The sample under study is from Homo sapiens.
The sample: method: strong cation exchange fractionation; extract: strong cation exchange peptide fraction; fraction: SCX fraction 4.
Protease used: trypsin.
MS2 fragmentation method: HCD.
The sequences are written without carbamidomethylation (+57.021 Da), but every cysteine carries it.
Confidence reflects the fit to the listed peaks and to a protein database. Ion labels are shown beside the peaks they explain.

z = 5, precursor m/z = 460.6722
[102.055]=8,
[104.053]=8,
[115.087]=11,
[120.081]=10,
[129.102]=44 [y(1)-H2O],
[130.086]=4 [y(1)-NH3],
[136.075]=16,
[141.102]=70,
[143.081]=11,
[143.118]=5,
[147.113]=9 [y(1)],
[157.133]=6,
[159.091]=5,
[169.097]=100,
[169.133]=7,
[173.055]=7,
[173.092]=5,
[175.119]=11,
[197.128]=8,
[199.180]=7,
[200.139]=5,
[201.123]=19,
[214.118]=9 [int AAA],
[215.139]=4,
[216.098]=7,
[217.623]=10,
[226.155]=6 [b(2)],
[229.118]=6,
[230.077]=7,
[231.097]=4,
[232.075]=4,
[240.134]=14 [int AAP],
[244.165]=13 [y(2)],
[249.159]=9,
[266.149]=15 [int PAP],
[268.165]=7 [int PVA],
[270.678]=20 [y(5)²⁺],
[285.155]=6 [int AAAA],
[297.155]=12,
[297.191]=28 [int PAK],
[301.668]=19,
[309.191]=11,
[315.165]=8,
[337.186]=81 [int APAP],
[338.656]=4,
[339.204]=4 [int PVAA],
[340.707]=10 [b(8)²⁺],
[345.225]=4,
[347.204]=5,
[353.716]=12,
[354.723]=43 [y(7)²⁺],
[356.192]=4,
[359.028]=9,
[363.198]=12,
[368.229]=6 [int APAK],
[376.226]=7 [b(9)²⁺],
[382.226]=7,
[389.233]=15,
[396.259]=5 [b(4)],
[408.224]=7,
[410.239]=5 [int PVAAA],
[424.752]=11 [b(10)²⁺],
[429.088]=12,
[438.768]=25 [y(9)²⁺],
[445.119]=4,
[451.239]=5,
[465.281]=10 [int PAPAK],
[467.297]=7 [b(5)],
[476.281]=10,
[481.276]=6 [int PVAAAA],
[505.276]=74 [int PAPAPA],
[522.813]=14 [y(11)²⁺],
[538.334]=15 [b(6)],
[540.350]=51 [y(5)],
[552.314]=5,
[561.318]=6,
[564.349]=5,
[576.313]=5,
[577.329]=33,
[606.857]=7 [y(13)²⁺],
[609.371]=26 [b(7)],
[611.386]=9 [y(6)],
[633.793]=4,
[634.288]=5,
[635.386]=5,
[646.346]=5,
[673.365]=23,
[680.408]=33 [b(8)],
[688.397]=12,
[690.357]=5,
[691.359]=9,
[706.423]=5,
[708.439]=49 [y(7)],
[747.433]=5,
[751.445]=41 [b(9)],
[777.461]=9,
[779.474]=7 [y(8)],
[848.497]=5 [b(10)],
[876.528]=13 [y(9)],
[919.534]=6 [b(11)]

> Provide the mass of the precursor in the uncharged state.
Take the m/z, subtract 1.00728, multiply what remains by 5, and you get 2298.325 Da.

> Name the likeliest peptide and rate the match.
KPVAAAAAAPAPAPAPAPAPAPAKPK, probability 99%

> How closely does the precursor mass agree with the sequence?
m/z calculated: 460.6715. Resulting error: +1.5 ppm.

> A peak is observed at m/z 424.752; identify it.
It is b(10)²⁺ at m/z 424.752: the first 10 residues (KPVAAAAAAP), charge 2+.

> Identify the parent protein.
Myosin light chain 1/3, skeletal muscle isoform (MYL1, P05976), residues 9 to 34.

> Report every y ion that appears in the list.
y1, y2, y5, y6, y7, y8, y9, y11 and y13.